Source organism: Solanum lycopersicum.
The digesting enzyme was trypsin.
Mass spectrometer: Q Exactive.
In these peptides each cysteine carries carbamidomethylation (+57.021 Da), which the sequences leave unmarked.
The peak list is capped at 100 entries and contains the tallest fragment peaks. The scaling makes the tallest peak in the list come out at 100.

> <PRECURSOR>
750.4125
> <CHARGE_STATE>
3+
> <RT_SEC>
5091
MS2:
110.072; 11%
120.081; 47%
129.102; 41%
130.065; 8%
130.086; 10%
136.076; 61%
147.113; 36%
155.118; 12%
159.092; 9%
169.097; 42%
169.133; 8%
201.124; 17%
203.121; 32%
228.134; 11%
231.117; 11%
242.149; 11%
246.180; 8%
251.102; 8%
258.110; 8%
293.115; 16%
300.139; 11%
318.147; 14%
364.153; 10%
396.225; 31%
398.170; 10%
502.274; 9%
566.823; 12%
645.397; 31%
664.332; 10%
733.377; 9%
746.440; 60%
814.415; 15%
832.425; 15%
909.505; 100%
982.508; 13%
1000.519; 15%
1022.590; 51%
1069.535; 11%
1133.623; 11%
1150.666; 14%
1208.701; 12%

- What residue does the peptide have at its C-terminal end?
  Lysine (K)

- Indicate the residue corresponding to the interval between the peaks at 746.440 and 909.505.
  The distance between the peaks is 163.065, which fits the residue mass of tyrosine (Y), 163.063.

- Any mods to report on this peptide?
  Nope.

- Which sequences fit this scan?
  1) VMSLQTTAPAVQLYTANTLVK (confidence 99%)

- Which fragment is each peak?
  y(1) 147.113, y(2) 246.180, y(6) 645.397, y(7) 746.440, y(8) 909.505, y(9) 1022.590, b(2) 231.117, b(3) 318.147, b(8) 832.425, b(10) 1000.519, y(1)-H2O 129.102, y(1)-NH3 130.086, y(10)-NH3 1133.623, y(10)-H2O²⁺ 566.823, b(3)-H2O 300.139, b(8)-H2O 814.415, b(10)-H2O 982.508, a(2) 203.121, int(AP) 169.097, int(SL) 201.124, int(VQ) 228.134, int(LQ) 242.149, int(PAVQ) 396.225, immonium Y 136.076

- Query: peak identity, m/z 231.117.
  At m/z 231.117 the ion is b(2), which denotes the first 2 residues (VM), charge 1+.

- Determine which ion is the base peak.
  The annotation at m/z 909.505 is y(8), which stands for the last 8 residues (YTANTLVK), charge 1+.

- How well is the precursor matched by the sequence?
  A theoretical m/z of 750.4118 puts the error at +0.9 ppm.

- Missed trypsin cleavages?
  None were missed.